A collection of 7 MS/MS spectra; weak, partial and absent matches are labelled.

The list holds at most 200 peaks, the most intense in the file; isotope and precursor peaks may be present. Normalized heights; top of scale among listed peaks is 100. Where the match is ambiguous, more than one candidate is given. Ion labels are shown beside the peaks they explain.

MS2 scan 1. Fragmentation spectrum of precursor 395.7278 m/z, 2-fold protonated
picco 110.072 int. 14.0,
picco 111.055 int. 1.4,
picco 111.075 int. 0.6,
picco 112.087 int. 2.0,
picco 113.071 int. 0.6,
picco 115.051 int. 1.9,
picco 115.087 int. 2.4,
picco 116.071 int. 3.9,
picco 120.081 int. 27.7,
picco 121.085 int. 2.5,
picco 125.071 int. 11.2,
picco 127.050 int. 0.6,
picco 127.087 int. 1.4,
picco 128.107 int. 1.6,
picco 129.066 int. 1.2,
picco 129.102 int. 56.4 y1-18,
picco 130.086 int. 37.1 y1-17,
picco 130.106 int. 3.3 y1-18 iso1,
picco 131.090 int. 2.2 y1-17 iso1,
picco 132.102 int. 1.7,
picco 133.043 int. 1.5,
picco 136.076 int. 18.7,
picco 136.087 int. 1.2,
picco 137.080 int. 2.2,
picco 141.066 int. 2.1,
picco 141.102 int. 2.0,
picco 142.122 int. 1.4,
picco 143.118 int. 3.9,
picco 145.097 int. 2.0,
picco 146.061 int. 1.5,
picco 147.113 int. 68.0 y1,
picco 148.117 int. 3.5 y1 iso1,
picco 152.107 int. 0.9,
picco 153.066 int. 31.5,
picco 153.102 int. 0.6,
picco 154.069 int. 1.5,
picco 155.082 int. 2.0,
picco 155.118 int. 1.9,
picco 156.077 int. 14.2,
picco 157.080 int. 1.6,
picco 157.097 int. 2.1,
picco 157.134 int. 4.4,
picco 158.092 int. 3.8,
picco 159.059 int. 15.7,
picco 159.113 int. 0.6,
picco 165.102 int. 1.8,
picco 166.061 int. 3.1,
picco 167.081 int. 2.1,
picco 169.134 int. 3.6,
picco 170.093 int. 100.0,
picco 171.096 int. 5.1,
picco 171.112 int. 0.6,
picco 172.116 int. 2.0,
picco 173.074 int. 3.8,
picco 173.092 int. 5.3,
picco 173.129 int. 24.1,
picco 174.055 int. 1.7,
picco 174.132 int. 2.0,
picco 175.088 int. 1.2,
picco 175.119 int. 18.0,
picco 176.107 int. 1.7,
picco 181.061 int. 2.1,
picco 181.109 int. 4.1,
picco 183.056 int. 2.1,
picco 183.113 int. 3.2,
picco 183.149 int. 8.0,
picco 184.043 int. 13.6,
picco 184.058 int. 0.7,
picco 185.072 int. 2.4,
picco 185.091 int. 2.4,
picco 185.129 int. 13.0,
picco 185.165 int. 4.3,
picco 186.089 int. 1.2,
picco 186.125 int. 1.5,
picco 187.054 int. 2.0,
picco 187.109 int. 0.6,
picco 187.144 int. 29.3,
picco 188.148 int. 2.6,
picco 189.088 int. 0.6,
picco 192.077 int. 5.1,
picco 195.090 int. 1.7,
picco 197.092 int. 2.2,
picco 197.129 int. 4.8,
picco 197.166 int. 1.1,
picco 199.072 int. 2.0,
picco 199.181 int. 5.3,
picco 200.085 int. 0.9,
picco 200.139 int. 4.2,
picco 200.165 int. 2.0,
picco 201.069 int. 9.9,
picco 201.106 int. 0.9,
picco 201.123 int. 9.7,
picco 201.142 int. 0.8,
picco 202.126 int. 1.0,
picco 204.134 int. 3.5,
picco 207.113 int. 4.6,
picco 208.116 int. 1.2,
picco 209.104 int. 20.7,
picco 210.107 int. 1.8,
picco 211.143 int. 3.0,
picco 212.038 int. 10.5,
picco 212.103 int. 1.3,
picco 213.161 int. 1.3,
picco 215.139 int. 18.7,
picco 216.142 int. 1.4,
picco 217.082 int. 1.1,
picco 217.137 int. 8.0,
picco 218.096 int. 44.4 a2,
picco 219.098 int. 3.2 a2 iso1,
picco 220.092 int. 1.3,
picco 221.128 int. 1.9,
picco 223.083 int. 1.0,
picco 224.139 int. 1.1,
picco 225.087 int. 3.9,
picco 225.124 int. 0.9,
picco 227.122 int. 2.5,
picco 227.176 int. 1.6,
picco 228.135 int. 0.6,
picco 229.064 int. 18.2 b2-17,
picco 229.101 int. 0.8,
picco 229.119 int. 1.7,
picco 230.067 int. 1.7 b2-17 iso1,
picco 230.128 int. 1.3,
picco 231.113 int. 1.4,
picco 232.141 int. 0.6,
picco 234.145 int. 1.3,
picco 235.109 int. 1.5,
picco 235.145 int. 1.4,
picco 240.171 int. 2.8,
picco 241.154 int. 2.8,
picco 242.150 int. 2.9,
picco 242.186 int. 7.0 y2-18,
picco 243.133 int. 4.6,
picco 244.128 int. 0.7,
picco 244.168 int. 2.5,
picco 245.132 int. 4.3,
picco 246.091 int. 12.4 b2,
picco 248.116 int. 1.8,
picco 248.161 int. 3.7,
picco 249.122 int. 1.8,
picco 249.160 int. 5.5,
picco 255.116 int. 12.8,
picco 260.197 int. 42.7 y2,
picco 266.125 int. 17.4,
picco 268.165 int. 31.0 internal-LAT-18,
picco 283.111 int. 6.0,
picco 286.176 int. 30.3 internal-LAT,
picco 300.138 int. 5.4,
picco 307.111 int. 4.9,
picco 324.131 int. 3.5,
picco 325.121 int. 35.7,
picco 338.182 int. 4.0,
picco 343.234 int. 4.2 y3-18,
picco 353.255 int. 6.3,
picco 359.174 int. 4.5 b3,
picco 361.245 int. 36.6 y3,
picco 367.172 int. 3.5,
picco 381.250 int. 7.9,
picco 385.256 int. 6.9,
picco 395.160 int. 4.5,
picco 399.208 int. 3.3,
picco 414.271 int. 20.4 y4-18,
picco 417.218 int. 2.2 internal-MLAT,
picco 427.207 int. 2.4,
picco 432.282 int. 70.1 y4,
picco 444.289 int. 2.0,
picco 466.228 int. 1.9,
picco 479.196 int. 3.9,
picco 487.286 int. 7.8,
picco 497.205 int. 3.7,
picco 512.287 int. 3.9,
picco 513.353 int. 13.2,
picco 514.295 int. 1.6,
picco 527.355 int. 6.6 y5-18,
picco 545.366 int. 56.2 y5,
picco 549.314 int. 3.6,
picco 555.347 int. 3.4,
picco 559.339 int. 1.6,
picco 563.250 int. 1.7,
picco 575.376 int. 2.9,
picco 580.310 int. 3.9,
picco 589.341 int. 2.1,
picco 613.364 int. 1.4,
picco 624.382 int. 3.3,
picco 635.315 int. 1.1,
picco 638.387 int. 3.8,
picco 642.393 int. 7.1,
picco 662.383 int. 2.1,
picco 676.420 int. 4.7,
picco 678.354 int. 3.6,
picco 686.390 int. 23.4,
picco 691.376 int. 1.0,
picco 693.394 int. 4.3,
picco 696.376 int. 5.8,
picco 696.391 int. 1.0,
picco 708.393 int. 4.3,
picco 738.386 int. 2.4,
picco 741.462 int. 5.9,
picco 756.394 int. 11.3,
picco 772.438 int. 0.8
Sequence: NMLATLK
P(correct): 95%

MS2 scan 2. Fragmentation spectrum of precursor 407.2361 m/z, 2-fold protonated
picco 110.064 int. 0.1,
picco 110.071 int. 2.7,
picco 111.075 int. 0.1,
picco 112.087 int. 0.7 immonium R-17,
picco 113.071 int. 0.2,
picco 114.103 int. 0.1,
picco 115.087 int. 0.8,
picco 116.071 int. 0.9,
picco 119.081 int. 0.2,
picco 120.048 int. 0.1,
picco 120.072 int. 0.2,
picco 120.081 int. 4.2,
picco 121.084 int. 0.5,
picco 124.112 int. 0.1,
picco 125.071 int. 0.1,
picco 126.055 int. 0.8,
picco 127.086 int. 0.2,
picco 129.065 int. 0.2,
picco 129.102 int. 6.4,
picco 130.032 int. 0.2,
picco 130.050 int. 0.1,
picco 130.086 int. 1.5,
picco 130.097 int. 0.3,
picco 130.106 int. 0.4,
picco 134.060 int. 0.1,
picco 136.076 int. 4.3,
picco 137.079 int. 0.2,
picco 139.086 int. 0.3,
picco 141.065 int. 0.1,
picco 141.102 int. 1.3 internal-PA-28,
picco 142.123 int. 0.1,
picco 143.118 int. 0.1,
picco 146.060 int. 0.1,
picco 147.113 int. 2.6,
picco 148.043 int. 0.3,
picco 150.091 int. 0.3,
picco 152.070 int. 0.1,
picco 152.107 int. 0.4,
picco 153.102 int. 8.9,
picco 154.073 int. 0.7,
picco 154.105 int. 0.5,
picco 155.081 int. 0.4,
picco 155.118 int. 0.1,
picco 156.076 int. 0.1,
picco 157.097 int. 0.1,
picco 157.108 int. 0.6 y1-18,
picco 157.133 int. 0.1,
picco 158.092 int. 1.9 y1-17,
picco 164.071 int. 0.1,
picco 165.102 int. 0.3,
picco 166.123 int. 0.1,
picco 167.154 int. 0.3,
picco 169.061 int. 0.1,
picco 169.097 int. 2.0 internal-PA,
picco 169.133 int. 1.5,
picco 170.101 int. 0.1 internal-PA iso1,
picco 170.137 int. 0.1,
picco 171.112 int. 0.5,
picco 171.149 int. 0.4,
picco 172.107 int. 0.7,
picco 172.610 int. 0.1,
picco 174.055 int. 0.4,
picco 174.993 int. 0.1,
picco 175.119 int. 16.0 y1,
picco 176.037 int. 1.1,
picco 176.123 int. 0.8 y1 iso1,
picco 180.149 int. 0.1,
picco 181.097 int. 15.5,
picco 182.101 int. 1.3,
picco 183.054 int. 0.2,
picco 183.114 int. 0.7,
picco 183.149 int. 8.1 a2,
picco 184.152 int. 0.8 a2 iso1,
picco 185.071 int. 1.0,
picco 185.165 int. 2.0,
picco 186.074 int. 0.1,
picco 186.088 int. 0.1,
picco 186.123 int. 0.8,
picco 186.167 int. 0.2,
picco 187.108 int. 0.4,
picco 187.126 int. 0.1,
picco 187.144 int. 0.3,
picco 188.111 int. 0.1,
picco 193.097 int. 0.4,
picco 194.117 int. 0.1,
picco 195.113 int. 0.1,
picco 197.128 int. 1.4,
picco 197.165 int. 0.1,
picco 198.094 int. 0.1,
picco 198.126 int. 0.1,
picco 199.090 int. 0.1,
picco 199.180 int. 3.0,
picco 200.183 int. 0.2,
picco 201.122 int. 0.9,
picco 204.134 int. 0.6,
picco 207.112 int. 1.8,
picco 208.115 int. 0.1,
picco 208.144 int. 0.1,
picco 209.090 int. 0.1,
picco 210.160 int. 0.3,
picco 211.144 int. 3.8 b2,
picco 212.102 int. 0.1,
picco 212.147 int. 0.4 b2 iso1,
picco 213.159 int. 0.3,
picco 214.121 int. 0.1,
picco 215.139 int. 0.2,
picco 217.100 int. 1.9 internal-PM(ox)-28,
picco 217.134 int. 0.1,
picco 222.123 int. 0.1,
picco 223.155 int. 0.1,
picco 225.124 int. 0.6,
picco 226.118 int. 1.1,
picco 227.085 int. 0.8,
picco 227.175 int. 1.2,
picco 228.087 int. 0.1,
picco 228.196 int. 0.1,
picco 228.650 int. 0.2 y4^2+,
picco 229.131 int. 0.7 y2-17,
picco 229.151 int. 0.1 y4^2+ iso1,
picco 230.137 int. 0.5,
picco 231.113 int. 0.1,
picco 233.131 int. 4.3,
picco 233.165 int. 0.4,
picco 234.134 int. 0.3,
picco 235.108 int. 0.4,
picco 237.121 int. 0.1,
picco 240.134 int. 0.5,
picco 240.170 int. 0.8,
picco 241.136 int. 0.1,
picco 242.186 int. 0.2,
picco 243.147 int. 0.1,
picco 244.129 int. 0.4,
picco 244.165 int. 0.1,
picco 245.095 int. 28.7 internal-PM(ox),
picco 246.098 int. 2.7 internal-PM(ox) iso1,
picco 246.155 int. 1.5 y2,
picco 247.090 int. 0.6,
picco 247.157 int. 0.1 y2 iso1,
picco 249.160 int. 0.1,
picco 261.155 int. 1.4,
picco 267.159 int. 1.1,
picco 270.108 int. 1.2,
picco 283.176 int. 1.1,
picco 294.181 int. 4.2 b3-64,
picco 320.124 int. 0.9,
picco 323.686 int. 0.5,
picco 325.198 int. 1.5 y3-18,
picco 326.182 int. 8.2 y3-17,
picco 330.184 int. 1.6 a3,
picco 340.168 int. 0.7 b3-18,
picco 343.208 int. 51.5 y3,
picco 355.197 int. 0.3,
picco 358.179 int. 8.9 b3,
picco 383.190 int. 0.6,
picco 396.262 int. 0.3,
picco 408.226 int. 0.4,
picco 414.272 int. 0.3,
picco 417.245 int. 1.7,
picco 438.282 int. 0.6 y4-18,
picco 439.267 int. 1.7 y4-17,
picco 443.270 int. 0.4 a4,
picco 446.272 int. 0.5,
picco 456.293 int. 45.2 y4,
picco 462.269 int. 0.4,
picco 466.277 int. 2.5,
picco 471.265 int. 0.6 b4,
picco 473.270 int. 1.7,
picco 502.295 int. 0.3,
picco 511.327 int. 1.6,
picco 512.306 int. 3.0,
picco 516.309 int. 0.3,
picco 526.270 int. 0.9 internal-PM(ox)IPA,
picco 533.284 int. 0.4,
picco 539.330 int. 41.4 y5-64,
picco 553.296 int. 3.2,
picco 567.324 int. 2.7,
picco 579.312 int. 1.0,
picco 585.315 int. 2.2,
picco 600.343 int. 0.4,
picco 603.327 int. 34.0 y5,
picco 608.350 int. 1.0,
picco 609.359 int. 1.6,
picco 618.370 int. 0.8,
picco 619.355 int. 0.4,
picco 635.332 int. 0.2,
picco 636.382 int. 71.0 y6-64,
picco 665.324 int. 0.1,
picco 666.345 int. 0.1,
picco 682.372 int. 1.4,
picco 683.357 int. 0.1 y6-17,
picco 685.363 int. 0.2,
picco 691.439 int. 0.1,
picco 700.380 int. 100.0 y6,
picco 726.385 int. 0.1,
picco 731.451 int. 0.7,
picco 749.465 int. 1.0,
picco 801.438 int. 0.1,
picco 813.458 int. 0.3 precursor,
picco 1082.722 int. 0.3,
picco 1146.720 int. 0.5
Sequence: LPM(ox)IPAR
P(correct): 95%

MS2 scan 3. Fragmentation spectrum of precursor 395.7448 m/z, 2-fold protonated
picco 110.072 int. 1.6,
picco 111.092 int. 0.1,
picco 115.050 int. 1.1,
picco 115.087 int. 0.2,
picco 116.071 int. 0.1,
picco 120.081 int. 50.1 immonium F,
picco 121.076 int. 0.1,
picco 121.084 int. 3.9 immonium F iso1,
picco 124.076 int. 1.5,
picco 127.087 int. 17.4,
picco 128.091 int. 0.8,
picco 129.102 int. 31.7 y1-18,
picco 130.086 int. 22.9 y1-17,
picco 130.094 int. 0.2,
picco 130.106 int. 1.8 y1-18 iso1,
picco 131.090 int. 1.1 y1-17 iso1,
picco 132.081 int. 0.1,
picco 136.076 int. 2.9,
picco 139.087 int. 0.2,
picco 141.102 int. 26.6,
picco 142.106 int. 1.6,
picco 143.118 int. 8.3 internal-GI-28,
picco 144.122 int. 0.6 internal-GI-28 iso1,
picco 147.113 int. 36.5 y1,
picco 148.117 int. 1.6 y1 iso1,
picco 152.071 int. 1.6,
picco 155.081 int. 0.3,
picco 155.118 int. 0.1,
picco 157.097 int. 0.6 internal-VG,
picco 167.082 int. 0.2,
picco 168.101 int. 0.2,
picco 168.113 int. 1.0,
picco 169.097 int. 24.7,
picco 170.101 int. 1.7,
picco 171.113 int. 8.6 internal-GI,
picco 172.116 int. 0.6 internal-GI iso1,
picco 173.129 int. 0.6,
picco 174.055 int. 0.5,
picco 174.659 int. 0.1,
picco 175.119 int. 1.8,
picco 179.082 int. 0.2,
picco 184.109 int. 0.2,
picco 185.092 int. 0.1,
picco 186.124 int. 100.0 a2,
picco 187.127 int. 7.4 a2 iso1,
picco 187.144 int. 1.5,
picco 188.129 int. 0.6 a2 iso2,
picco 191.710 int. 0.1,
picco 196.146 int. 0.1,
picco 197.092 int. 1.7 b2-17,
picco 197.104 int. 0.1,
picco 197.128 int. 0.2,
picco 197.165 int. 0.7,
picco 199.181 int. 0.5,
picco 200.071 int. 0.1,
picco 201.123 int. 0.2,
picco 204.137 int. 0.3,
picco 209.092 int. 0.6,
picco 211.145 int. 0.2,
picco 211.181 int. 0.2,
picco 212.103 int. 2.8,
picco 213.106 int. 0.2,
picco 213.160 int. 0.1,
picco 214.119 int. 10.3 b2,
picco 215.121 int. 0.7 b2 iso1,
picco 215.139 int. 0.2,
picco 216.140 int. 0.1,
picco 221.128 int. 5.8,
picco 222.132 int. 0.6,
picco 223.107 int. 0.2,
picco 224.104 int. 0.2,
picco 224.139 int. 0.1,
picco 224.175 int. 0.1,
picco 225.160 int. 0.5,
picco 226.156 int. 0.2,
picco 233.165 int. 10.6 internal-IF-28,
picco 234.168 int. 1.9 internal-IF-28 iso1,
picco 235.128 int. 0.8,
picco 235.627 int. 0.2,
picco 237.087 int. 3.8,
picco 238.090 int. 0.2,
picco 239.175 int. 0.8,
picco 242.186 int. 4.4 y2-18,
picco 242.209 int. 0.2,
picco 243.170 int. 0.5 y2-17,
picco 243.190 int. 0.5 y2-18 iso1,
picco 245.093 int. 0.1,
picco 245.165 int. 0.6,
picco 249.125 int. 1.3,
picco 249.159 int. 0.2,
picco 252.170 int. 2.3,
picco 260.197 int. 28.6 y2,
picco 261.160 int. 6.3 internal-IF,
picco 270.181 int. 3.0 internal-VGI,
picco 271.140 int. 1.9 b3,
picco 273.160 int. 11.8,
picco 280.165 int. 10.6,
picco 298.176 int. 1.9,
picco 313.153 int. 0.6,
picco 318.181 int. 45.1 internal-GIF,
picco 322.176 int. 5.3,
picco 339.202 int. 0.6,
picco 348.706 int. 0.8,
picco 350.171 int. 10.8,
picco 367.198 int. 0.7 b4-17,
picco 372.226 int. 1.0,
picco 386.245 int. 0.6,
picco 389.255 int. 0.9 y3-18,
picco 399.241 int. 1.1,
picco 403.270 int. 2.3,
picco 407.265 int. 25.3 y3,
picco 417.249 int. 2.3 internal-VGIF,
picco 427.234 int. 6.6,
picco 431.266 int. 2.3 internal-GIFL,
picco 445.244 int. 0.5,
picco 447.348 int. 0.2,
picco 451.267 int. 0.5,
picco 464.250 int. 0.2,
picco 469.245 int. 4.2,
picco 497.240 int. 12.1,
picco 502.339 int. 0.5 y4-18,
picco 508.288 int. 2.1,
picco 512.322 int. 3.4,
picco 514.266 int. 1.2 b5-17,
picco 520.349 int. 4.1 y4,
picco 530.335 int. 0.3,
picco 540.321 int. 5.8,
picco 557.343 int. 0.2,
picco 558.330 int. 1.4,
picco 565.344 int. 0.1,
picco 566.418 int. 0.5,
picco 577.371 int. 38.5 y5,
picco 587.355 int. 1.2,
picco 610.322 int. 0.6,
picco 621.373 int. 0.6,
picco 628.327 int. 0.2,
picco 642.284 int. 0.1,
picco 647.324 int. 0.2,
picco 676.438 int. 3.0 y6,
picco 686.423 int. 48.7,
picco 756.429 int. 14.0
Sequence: NVGIFLK
P(correct): 95%

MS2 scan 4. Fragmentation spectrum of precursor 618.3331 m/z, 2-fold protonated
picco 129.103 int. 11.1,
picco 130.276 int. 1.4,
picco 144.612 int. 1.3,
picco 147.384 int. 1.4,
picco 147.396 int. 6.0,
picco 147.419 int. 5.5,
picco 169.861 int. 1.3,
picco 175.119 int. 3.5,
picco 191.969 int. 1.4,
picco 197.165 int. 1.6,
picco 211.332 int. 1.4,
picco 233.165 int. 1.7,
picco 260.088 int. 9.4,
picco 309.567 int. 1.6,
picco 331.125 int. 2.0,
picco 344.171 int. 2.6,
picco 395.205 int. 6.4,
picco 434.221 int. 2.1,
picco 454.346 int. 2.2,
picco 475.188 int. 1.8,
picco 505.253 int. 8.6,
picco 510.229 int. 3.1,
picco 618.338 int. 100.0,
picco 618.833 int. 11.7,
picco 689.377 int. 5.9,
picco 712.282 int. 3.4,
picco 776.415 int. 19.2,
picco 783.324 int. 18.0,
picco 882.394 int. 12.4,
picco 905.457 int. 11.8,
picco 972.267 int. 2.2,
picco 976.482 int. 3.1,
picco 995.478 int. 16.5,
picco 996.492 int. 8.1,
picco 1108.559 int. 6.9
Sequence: not identified

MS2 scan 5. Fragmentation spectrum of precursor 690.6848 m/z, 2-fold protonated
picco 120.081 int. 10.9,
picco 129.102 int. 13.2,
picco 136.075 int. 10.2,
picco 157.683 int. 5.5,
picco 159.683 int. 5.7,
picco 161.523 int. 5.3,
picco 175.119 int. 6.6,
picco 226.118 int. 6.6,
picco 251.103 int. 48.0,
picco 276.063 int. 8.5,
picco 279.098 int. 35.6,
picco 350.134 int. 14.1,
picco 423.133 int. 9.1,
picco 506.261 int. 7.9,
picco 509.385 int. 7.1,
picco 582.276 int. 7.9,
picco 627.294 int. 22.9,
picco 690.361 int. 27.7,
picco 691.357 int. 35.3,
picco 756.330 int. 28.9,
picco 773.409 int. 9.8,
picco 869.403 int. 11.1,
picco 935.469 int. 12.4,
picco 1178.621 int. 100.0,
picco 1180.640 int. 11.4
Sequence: unknown

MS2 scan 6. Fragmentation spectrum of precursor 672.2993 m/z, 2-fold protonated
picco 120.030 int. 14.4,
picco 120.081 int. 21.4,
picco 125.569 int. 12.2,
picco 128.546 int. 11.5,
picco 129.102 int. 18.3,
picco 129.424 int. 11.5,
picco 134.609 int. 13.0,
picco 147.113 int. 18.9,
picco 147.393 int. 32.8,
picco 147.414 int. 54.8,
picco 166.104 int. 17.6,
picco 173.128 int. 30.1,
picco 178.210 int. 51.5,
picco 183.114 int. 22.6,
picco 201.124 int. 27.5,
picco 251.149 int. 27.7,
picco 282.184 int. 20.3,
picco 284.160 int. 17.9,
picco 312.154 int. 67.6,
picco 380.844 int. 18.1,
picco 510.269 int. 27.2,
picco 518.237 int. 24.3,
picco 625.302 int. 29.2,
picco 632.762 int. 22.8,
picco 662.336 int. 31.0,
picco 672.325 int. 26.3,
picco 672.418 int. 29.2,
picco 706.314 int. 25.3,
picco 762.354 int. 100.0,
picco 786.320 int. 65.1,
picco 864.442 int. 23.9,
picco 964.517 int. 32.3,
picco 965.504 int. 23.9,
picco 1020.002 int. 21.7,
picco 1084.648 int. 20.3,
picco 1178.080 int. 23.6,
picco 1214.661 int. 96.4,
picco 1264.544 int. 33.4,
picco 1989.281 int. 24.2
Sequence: not identified

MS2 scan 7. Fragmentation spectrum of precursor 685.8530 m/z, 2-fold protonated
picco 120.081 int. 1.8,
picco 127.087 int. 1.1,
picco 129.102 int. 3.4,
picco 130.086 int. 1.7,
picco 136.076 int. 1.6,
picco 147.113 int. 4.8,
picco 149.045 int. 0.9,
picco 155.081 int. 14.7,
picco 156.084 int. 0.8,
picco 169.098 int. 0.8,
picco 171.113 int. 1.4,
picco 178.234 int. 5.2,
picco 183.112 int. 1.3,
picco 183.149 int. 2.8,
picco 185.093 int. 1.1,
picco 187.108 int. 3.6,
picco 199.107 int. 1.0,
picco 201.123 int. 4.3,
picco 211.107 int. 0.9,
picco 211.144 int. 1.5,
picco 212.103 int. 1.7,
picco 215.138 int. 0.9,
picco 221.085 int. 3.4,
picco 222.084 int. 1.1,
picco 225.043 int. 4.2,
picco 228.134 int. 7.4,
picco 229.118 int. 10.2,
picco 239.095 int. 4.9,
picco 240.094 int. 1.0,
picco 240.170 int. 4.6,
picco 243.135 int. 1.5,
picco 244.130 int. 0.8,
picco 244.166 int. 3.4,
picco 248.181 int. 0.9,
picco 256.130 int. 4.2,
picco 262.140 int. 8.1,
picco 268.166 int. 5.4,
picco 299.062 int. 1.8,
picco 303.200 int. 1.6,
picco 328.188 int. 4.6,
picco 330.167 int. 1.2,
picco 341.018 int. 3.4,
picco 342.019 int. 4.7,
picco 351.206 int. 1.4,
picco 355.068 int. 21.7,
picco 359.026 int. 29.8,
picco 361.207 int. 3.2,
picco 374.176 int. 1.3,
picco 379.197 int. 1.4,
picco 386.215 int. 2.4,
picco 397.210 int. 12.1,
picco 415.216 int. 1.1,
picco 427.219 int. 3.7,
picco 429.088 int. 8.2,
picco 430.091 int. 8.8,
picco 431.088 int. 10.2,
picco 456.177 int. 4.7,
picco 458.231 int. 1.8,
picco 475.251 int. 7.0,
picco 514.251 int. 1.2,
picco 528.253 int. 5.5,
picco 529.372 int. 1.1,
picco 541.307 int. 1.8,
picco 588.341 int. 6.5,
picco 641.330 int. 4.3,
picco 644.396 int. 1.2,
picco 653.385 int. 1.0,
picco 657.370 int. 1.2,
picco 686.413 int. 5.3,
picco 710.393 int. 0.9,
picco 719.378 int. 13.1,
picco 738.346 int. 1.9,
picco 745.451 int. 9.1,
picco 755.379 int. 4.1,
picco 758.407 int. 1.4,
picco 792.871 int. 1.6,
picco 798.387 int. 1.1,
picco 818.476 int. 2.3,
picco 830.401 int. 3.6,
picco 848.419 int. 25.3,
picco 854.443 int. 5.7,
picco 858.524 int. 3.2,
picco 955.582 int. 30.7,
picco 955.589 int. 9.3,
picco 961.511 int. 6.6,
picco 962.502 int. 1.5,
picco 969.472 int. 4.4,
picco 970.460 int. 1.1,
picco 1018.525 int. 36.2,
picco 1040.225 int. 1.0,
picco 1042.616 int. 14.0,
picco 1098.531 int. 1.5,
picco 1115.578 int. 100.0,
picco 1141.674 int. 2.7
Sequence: unidentified

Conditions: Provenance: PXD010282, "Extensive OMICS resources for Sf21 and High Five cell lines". Species listed for the study: Spodoptera frugiperda and Trichoplusia ni. Digestion enzyme: trypsin. Fragment m/z values are singly charged equivalents where a charge could be assigned, and as recorded otherwise.